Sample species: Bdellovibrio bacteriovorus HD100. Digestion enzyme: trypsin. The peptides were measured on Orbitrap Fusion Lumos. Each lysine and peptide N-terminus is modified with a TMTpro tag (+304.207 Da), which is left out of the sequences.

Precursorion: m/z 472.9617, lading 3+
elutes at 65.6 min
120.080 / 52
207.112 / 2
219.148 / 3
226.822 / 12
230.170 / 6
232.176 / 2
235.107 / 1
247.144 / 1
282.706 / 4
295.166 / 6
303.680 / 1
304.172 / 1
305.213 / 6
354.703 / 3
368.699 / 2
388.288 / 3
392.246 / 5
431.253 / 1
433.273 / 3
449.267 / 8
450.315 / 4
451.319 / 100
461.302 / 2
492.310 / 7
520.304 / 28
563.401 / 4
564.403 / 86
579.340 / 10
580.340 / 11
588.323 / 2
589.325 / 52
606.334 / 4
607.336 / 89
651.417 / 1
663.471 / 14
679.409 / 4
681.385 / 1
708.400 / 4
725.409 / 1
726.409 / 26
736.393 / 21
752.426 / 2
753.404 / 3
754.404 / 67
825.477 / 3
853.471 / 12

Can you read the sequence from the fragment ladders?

The precursor is at m/z 472.9617, its charge is 3+, and its neutral mass is 1415.863 Da.

y-ion ladder, read starting at the C-terminus, from H2O plus a proton (19.018):
y1 451.319: +432.301 = K(+304.21)
y2 564.403: +113.084 = L/I
y3 663.471: +99.068 = V
Mass difference, last y ion to MH+: 753.40 = an unread stretch

b ions in order from the N-terminus, measured from a proton (1.007):
b1 392.246: +391.239 = S with the terminal +304.21
b2 449.267: +57.021 = G
b3 520.304: +71.037 = A
b4 607.336: +87.032 = S
b5 754.404: +147.068 = F
b6 853.471: +99.067 = V
MH+ - H2O - last b ion: 545.39 = tentatively K(+304.21) + L/I, order unknown

Matched peptide: SGASFVLK. Calculated mass: 1415.863 Da. The masses do not tell L from I, so that choice is not read from the ladders.

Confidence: very strong
Peak labels:
m/z 451.319: y1
m/z 564.403: y2
m/z 282.706: y2(2+)
m/z 663.471: y3
m/z 392.246: b1
m/z 449.267: b2
m/z 520.304: b3
m/z 607.336: b4
m/z 754.404: b5
m/z 853.471: b6
m/z 431.253: b2-H2O
m/z 589.325: b4-H2O
m/z 736.393: b5-H2O
m/z 492.310: a3
m/z 579.340: a4
m/z 726.409: a5
m/z 825.477: a6
m/z 207.112: SF-CO internal
m/z 219.148: FV-CO internal
m/z 235.107: SF internal
m/z 247.144: FV internal
m/z 120.080: immonium F
m/z 305.213: whole tag